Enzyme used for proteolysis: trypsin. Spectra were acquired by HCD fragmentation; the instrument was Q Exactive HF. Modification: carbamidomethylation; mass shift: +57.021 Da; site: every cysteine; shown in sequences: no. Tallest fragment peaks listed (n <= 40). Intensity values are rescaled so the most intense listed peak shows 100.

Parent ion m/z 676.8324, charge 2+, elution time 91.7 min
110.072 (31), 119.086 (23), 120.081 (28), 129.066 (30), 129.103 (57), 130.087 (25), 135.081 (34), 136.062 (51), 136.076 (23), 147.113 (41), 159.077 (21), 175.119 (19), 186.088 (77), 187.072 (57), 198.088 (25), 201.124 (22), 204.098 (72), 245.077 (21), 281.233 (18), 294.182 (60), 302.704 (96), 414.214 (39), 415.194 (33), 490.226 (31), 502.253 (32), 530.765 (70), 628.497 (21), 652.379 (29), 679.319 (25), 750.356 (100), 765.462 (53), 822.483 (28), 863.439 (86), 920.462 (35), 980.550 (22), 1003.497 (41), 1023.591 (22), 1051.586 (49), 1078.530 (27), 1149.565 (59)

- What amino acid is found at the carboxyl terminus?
  Glycine, i.e. G.

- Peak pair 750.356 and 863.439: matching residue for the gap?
  Taking the difference yields 113.083, in agreement with leucine or isoleucine (L/I), residue mass 113.084.

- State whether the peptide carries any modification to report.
  Yes, specifically phosphorylation on S3.

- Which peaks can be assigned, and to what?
  750.36 -> b6, 863.44 -> b7, 186.09 -> y2-H2O, 204.10 -> y2, 530.77 -> b10-H2O^2, 1149.57 -> b11, 187.07 -> y2-NH3, 765.46 -> b7-H3PO4, 1051.59 -> b11-H3PO4, 1003.50 -> b9-H2O, 920.46 -> b8, 415.19 -> y5-H2O, 502.25 -> b9-H2O^2, 490.23 -> y6, 129.07 -> int GA, 652.38 -> b6-H3PO4, 822.48 -> b8-H3PO4, 1078.53 -> b10, 679.32 -> b5, 980.55 -> b10-H3PO4, 159.08 -> int GT

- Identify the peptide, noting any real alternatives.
  RLS[Phospho]ELALGTGAQG (prob. 99%)

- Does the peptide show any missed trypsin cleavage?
  Count: 1. Location: after R1.

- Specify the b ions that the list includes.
  b5, b6, b7, b8, b10 and b11.